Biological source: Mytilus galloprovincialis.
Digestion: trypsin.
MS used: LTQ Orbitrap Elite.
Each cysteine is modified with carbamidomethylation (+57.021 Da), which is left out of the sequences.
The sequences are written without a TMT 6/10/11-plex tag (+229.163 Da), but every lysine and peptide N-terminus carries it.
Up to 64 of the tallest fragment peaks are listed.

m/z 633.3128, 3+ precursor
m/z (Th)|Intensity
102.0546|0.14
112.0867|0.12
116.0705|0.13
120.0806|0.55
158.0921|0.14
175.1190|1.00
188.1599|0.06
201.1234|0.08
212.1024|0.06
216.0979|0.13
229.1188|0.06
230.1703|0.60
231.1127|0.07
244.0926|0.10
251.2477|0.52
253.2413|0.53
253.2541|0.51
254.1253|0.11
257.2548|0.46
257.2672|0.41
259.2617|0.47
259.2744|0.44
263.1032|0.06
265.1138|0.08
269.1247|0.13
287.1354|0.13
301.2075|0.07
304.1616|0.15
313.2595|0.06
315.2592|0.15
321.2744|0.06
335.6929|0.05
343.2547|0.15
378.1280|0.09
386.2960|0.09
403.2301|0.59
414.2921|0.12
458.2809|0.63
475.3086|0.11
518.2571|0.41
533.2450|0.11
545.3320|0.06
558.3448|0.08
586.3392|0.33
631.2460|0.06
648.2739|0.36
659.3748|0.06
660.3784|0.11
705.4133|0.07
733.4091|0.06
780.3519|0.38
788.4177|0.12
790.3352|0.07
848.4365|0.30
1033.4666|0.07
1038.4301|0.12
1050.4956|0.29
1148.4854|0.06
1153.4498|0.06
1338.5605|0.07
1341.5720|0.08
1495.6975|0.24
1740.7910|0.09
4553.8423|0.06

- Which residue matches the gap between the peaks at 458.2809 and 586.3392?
  That is a gap of 128.0583, so it matches glutamine (Q) (residue mass 128.0586).

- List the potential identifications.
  {"LDQFDNRFDDVER": 0.99}

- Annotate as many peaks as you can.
  175.1190 y1 +R
304.1616 y2 +E
403.2301 y3 +V
518.2571 y4 +D
780.3519 y6 +FD
1050.4956 y8 +NR
343.2547 b1 +L
458.2809 b2 +D
586.3392 b3 +Q
733.4091 b4 +F
848.4365 b5 +D
1495.6975 b10
158.0921 y1-NH3
287.1354 y2-NH3
1033.4666 y8-NH3
315.2592 a1
558.3448 a3
705.4133 a4
201.1234 int. VE-CO
216.0979 int. DQ-CO
229.1188 int. VE
244.0926 int. DQ
263.1032 int. FD
378.1280 int. FDD
533.2450 int. FDNR
102.0546 immonium E
112.0867 immonium R-NH3
120.0806 immonium F
230.1703 tag ion

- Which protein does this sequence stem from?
  Uncharacterized protein (MGAL_10B060635, A0A8B6GB76), residues 106 to 118.